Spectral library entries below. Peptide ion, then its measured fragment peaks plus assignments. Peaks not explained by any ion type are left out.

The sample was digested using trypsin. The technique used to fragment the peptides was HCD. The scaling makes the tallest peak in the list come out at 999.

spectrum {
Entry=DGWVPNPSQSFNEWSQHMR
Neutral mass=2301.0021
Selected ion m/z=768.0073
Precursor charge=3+
110.072;61 immonium H
120.081;153 immonium F
159.092;999 immonium W
175.120;98 y1
184.109;69 internal-PN-CO
197.129;44 internal-VP
212.104;264 internal-PN
216.097;30 internal-SQ
244.111;38 internal-GW
306.161;49 y2
331.141;37 a3
341.124;89 b3-H2O
359.136;425 b3
443.220;67 y3
458.205;40 b4
571.280;47 y4
658.311;131 y5
661.290;32 y10 2+
716.813;30 y11-NH3 2+
808.354;29 y13-H2O 2+
808.858;84 y13-NH3 2+
817.365;280 y13 2+
844.391;137 y6
874.388;34 y14 2+
874.895;43 y14 2+ M+1
914.407;27 y15-NH3 2+
922.912;93 y15 2+
972.455;34 y16 2+
973.436;78 y7
1087.479;98 y8
1234.550;68 y9
1321.578;153 y10
1449.628;50 y11
1536.673;41 y12
1633.731;92 y13
}
ID confidence: 99%

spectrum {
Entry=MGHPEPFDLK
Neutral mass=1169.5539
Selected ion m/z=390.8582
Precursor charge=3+
110.072;999 immonium H
120.081;551 immonium F
129.103;957 y1-H2O
130.087;409 y1-NH3
147.113;769 y1
242.187;81 y2-H2O
260.198;593 y2
324.155;112 internal-PEP
326.129;222 b3
360.157;715 internal-PFD
375.228;159 y3
421.186;81 internal-GHPE
473.239;84 internal-PFDL
522.293;114 y4
552.225;110 b5
586.253;126 internal-PEPFD
619.347;533 y5
845.444;254 y7
}
ID confidence: 99%

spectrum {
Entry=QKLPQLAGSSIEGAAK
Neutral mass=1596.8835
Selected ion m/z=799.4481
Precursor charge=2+
129.067;28 internal-AG
129.103;350 y1-H2O
130.087;55 y1-NH3
147.114;111 y1
157.134;71 internal-LA-CO
185.129;28 internal-LA
198.124;45 internal-PQ-CO
218.151;110 y2
226.120;222 internal-PQ
239.151;418 b2-H2O
240.134;351 b2-NH3
257.162;203 b2
289.189;33 y3
313.189;66 internal-QLA
339.205;116 internal-LPQ
346.210;138 y4
352.236;180 b3-H2O
353.220;199 b3-NH3
370.247;822 b3
410.240;77 b8-NH3 2+
475.254;101 y5
578.328;47 b5-NH3
588.338;37 y6
606.317;55 y13-NH3 2+
614.834;175 y13 2+
671.379;54 y14 2+
675.370;98 y7
691.415;39 b6-NH3
762.401;71 y8
790.448;109 p-H2O 2+
790.945;204 p-NH3 2+
819.425;265 y9
890.462;335 y10
1003.548;227 y11
1114.577;53 y12-NH3
1131.603;65 y12
1228.659;999 y13
1341.740;142 y14
}
ID confidence: 99%

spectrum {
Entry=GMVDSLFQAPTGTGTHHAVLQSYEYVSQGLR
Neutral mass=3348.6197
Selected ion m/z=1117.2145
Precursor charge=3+
110.072;336 immonium H
120.081;231 immonium F
136.076;139 immonium Y
161.075;199 a2
175.120;282 y1
189.070;260 b2
201.125;82 internal-SL
276.135;142 internal-FQ
288.139;76 b3
302.135;78 internal-VDS
403.165;96 b4
490.196;105 b5
560.319;186 y5
575.290;106 a6
585.271;97 b6-H2O
603.286;135 b6
659.391;84 y6
822.452;196 y7
860.406;144 b8-H2O
931.438;103 b9-H2O
951.490;131 y8
1073.557;82 y19 2+
1102.059;95 y20 2+
1114.557;129 y9
1192.094;108 y22-H2O 2+
1192.600;191 y22-NH3 2+
1201.099;999 y22 2+
1227.618;77 y23-H2O 2+
1236.618;545 y23 2+
1291.644;91 y24-H2O 2+
1292.137;411 y24-NH3 2+
1300.653;129 y24 2+
1329.651;212 y11
1365.670;101 y25-NH3 2+
1374.184;435 y25 2+
1430.717;87 y26 2+
1442.735;351 y12
1531.744;81 b29 2+
1541.797;165 y13
1612.846;219 y14
1749.919;149 y15
}
ID confidence: 99%